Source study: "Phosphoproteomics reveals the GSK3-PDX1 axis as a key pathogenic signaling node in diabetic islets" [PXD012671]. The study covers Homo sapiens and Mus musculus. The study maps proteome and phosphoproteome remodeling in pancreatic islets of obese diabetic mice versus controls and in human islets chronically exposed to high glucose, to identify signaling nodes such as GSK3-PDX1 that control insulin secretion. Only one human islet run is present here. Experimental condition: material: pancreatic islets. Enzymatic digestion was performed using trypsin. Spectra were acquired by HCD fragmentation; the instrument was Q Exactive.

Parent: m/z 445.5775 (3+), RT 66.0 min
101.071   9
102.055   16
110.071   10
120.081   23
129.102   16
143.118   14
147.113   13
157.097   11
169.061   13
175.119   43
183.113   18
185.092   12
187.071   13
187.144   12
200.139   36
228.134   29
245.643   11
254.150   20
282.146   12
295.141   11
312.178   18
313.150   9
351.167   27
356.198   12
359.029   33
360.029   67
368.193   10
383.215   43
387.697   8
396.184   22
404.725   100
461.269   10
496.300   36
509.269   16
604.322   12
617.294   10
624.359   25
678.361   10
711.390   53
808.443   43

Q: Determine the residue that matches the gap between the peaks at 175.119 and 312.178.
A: A residue mass of 137.059, that of histidine (H), matches the observed gap of 137.059.

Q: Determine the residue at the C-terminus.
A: Arginine (R).

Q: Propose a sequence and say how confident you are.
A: EGLNLPSQLAHR
Estimated probability: 99%

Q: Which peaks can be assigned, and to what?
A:
  404.725 y7^2
  711.390 y6
  383.215 y3
  175.119 y1
  808.443 y7
  200.139 internal LN-CO
  496.300 y4
  228.134 internal LN
  624.359 y5
  396.184 b4-H2O
  312.178 y2
  509.269 b5-H2O
  102.055 a1
  169.061 b2-H2O
  187.071 b2
  356.198 y6^2
  282.146 b3-H2O
  185.092 internal PS
  295.141 internal PSQ-H2O
  157.097 internal PS-CO
  461.269 y8^2
  110.071 H immonium
  313.150 internal PSQ
  101.071 Q immonium